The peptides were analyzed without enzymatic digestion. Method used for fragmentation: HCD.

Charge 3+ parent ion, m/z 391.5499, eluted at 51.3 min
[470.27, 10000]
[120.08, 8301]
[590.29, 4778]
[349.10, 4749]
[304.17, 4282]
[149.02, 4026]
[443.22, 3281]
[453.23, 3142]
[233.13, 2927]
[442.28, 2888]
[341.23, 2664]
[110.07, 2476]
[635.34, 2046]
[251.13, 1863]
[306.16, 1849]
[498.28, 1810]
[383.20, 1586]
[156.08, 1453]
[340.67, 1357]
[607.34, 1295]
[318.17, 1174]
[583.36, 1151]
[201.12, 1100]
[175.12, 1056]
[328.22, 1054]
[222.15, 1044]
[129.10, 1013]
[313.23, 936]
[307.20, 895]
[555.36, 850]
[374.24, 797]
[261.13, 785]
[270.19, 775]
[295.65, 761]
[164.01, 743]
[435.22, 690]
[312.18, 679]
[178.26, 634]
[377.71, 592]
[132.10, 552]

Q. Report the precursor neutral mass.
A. Neutral mass = 3 × (m/z − 1.00728) = 1171.628 Da.

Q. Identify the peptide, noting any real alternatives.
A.
#1 RIAEIFMRH: almost certain

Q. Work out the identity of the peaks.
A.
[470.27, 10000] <b4>
[120.08, 8301] <imm(F)>
[590.29, 4778] <y4>
[349.10, 4749] <unknown>
[304.17, 4282] <unknown>
[149.02, 4026] <unknown>
[443.22, 3281] <y3>
[453.23, 3142] <unknown>
[233.13, 2927] <unknown>
[442.28, 2888] <a4>
[341.23, 2664] <b3>
[110.07, 2476] <imm(H)>
[635.34, 2046] <unknown>
[251.13, 1863] <unknown>
[306.16, 1849] <unknown>
[498.28, 1810] <unknown>
[383.20, 1586] <unknown>
[156.08, 1453] <y1>
[340.67, 1357] <unknown>
[607.34, 1295] <unknown>
[318.17, 1174] <unknown>
[583.36, 1151] <b5>
[201.12, 1100] <unknown>
[175.12, 1056] <unknown>
[328.22, 1054] <unknown>
[222.15, 1044] <unknown>
[129.10, 1013] <unknown>
[313.23, 936] <a3>
[307.20, 895] <unknown>
[555.36, 850] <a5>
[374.24, 797] <unknown>
[261.13, 785] <unknown>
[270.19, 775] <b2>
[295.65, 761] <y4++>
[164.01, 743] <unknown>
[435.22, 690] <int(FMR)>
[312.18, 679] <y2>
[178.26, 634] <unknown>
[377.71, 592] <unknown>
[132.10, 552] <unknown>

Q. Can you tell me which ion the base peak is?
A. You are looking at b4 at m/z 470.27, which corresponds to the first 4 residues (RIAE), charge 1+.

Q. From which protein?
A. Peroxisomal 2,4-dienoyl-CoA reductase [(3E)-enoyl-CoA-producing] (DECR2, Q9NUI1), residues 43 to 51.

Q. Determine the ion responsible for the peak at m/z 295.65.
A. Identity of m/z 295.65: y4++ - the last 4 residues (FMRH), charge 2+.